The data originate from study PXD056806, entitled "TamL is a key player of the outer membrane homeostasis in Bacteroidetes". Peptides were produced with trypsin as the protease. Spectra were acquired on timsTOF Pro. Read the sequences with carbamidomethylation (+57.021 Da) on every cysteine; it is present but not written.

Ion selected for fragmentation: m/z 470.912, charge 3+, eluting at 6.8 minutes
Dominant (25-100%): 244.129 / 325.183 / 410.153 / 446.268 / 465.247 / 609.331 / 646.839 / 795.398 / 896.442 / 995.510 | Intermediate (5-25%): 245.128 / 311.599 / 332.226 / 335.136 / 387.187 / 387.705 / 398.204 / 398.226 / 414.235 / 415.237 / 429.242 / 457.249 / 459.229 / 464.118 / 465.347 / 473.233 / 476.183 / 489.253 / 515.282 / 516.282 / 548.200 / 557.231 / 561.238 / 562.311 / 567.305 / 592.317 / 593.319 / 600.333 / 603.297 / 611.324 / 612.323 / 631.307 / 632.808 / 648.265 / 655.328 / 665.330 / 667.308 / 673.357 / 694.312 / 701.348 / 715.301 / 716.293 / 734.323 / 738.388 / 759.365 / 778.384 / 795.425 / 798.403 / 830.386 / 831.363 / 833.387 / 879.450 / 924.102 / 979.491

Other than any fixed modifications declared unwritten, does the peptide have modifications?
Negative.

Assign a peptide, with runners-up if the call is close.
TADKVTGEYNGKK
Match confidence: 99%

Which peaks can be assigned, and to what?
y3 (332.226), y4 (446.268), y5 (609.331), y6 (738.388), y7 (795.398), y7(2+) (398.204), y8 (896.442), y9 (995.510), y10(2+) (562.311), y12(2+) (655.328), b5 (515.282), b7 (673.357), b12(2+) (632.808), y4-17 (429.242), y5-17 (592.317), y7-17 (778.384), y9-18(2+) (489.253), y12-17(2+) (646.839), internal-DK (244.129), internal-YNG (335.136), internal-VTGE (387.187), internal-ADKV (414.235)

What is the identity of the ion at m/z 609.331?
It is y5 at m/z 609.331: the last 5 residues (YNGKK), charge 1+.

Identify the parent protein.
Colicin import membrane protein (Fjoh_0540, A5FMK2), residues 142 to 154.

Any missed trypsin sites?
2 missed: after K4 and K12.

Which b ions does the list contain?
b5, b7 and b12.